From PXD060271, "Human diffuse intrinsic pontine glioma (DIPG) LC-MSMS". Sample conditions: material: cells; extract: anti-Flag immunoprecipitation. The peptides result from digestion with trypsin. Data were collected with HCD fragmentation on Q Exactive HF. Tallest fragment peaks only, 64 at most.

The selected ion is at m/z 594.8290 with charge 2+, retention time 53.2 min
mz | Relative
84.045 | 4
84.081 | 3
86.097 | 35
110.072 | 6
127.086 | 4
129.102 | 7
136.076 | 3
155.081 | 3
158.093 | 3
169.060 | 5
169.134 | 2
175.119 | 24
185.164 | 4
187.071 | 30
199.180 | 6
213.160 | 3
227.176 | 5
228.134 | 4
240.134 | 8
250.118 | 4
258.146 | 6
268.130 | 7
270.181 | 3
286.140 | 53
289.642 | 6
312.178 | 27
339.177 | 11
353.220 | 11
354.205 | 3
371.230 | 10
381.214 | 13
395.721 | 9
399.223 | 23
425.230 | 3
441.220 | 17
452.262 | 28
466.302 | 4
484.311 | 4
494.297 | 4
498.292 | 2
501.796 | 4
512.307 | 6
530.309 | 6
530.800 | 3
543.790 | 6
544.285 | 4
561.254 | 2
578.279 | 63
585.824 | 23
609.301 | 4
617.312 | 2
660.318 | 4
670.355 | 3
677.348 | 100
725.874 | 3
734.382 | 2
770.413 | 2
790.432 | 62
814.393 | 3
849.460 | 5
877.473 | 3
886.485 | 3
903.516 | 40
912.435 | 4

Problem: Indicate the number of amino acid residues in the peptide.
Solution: 10 residues in total.

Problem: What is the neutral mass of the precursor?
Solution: The calculation (m/z − 1.00728) × 2 returns 1187.643 Da.

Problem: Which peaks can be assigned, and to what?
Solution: 175.119 (y1 +R) | 312.178 (y2 +H) | 441.220 (y3 +E) | 578.279 (y4 +H) | 677.348 (y5 +V) | 339.177 (y5++) | 790.432 (y6 +I) | 395.721 (y6++) | 903.516 (y7 +L) | 452.262 (y7++) | 501.796 (y8++ +V) | 530.309 (y9++ +G) | 187.071 (b2 +EG) | 286.140 (b3 +V) | 399.223 (b4 +L) | 512.307 (b5 +I) | 877.473 (b8 +VHE) | 158.093 (y1-NH3) | 561.254 (y4-NH3) | 660.318 (y5-NH3) | 886.485 (y7-NH3) | 169.060 (b2-H2O) | 268.130 (b3-H2O) | 381.214 (b4-H2O) | 494.297 (b5-H2O) | 258.146 (a3) | 371.230 (a4) | 484.311 (a5) | 585.824 (parent-H2O++) | 185.164 (internal VL-CO) | 199.180 (internal LI-CO) | 213.160 (internal VL) | 227.176 (internal LI) | 270.181 (internal GVL) | 84.045 (immonium E-H2O) | 86.097 (immonium L/I) | 110.072 (immonium H)

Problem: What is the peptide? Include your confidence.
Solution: {"EGVLIVHEHR": 0.99}

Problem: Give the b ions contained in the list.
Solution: b2, b3, b4, b5 and b8.